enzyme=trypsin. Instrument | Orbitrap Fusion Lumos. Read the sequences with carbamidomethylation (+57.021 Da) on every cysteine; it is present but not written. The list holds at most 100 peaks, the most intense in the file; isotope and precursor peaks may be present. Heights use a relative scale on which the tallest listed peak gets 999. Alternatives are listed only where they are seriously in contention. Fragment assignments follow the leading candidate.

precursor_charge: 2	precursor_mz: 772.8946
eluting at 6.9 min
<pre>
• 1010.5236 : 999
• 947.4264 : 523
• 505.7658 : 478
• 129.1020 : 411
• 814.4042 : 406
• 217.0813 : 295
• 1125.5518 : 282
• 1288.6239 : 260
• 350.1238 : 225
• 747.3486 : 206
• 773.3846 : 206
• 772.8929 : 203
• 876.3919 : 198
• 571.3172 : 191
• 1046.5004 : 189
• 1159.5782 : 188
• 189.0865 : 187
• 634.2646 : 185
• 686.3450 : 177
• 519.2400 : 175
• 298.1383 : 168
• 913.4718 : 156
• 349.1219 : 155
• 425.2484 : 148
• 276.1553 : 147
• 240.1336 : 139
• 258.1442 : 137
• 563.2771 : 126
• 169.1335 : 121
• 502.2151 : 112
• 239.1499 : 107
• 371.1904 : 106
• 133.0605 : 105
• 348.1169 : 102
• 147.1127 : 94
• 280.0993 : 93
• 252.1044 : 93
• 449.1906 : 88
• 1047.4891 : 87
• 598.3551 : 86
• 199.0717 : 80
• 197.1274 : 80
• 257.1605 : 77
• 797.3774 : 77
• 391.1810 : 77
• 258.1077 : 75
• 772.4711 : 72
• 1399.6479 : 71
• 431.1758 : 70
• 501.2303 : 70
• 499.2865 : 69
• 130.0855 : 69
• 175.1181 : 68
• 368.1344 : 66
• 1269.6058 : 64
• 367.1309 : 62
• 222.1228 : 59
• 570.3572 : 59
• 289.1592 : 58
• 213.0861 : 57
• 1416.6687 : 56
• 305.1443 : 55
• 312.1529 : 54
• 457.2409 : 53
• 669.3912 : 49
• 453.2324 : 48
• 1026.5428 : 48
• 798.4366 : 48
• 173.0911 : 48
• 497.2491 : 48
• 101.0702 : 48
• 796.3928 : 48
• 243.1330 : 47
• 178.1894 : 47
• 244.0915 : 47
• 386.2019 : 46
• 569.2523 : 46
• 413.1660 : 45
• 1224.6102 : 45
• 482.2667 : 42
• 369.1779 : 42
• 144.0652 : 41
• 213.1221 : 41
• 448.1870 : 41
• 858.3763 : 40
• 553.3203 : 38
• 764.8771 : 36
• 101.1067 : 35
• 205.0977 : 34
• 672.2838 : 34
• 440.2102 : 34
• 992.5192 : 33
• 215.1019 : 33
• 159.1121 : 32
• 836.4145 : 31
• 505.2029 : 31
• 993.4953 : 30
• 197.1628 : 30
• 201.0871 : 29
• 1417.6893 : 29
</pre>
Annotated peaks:
imm Q 101.0702
a1 101.1067
y1-H2O 129.1020
y1-NH3 130.0855
y1 147.1127
b2-H2O 239.1499
b2-NH3 240.1336
b2 257.1605
y2-H2O 258.1442
y2 276.1553
b3-NH3 369.1779
internal QEL 371.1904
b3 386.2019
y3 391.1810
b4 499.2865
y4-H2O 501.2303
y4-NH3 502.2151
y4 519.2400
a5 570.3572
b5 598.3551
y5 634.2646
b6 669.3912
y6 747.3486
p 2+ 772.8929
b7 798.4366
y7-H2O 858.3763
y7 876.3919
y8 947.4264
b9 1026.5428
y9 1046.5004
y10 1159.5782
y11 1288.6239
y12-NH3 1399.6479
y12 1416.6687
Likeliest peptide: KQELVAELDQDEK, probability 99%
Mods: none | Calculated monoisotopic mass: 1543.7730 Da | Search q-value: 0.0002 | Measured neutral mass: 1543.775 Da